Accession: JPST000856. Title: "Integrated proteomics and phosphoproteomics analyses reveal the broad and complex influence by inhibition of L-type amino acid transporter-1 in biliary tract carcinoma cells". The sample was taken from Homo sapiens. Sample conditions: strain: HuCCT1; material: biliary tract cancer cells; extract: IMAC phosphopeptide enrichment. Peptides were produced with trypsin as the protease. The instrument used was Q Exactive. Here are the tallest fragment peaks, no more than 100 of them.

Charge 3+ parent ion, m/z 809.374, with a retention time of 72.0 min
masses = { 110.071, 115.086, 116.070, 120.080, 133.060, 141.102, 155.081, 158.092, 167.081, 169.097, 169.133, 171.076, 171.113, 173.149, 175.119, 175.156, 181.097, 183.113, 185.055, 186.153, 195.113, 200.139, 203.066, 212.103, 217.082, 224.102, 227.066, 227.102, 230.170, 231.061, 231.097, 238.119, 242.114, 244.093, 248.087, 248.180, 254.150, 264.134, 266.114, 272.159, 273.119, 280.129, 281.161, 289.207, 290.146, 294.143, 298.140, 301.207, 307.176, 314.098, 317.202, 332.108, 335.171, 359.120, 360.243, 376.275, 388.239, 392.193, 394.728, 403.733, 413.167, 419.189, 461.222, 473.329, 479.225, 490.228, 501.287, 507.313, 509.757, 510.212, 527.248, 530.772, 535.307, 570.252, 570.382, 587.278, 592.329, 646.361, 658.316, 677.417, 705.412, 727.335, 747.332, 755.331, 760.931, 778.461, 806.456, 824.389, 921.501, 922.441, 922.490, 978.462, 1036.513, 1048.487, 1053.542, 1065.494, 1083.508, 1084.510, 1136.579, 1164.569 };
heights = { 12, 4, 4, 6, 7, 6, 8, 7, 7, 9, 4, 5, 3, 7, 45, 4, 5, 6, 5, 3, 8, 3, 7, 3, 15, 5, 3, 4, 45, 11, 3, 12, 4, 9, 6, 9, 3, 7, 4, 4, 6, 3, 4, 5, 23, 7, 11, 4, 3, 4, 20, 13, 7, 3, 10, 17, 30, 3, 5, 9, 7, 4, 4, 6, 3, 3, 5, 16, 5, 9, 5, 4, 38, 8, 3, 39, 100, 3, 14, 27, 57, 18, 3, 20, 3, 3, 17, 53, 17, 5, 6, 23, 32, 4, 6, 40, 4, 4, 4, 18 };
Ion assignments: 175.119 (y1), 290.146 (y2), 419.189 (y3), 490.228 (y4), 587.278 (y5), 294.143 (y5²⁺), 658.316 (y6), 510.212 (y9²⁺), 317.202 (b1), 388.239 (b2), 535.307 (b3), 592.329 (b4), 705.412 (b5), 806.456 (b6), 1036.513 (b8), 1164.569 (b9), 158.092 (y1-NH3), 273.119 (y2-NH3), 570.252 (y5-NH3), 727.335 (y7-H3PO4), 824.389 (y8-H3PO4), 461.222 (y9-H3PO4²⁺), 978.462 (y10-H3PO4), 1065.494 (y11-H3PO4), 289.207 (a1), 360.243 (a2), 507.313 (a3), 677.417 (a5), 778.461 (a6), 1136.579 (a9), 141.102 (int. AP-CO), 155.081 (int. GP), 169.097 (int. AP), 171.113 (int. GL), 195.113 (int. PP), 203.066 (int. DD-CO), 217.082 (int. TD), 224.102 (int. SGP-H2O), 231.061 (int. DD), 242.114 (int. SGP), 244.093 (int. DQ), 254.150 (int. GLT-H2O), 272.159 (int. GLT), 280.129 (int. PAE-H2O), 298.140 (int. PAE), 314.098 (int. TDD-H2O), 332.108 (int. TDD), 359.120 (int. DDQ), 413.167 (int. PAED), 120.080 (imm F), 230.170 (intact tag)
Matches:
#1 (+229.16)-SAFGLTDDQVSGPPS(+79.97)APAEDR: 99%
Modifications: a TMT 6/10/11-plex tag on the N-terminus and phosphorylation on S15
Monoisotopic mass: 2425.1002 Da
Intensity explained: 75%
Bond coverage: 15 of 20
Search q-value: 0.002
Source protein: Protein TFG (TFG, Q92734)
Protein positions: 183-203
Organism: Homo sapiens
Precursor neutral mass: 2425.100 Da
Order not shown by the fragments: V10-G12, P13-S15